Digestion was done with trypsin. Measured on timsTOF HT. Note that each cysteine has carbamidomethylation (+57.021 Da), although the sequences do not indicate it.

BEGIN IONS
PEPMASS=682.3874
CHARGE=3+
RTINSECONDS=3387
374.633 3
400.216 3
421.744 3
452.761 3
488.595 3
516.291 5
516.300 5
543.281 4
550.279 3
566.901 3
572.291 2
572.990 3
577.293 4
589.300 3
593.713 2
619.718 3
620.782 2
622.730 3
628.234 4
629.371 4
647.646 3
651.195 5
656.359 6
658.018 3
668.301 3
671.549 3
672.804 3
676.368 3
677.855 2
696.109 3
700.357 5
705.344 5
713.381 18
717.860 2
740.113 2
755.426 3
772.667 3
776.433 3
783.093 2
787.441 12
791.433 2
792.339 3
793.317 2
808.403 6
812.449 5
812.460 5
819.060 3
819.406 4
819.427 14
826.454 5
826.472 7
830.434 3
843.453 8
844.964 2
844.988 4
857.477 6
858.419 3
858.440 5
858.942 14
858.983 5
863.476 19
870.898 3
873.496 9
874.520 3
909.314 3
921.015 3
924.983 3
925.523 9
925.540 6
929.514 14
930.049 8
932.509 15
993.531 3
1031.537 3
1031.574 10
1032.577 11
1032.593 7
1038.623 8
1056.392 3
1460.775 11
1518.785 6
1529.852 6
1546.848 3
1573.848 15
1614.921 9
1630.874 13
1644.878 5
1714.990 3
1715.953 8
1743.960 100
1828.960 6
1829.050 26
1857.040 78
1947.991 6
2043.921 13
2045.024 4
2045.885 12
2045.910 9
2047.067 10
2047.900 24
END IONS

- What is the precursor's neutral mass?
  2044.140 Da, i.e. (m/z − 1.00728) × 3.

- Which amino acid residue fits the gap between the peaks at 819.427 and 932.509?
  The observed gap, 113.082, agrees with the residue mass of leucine or isoleucine (L/I), 113.084.

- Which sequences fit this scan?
  LEGKDYLIVKEGDLLGIIG
P(correct): 0.98

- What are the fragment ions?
  873.496 y16^2 | 543.281 b5 | 819.427 b7 | 932.509 b8 | 1031.574 b9 | 516.291 b9^2 | 1460.775 b13 | 1573.848 b14 | 787.441 b14^2 | 1743.960 b16 | 1857.040 b17 | 863.476 b16-H2O^2 | 791.433 a7 | 1715.953 a16 | 1829.050 a17 | 1032.577 b9 isotope

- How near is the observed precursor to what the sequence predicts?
  The calculated m/z equals 682.3891; accordingly, the error equals -2.6 ppm.

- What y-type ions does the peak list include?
  y16.

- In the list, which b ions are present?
  b5, b7, b8, b9, b13, b14, b16 and b17.

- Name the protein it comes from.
  Co-chaperonin GroES (groES, A0A3M7L5Y8), residues 74 to 92.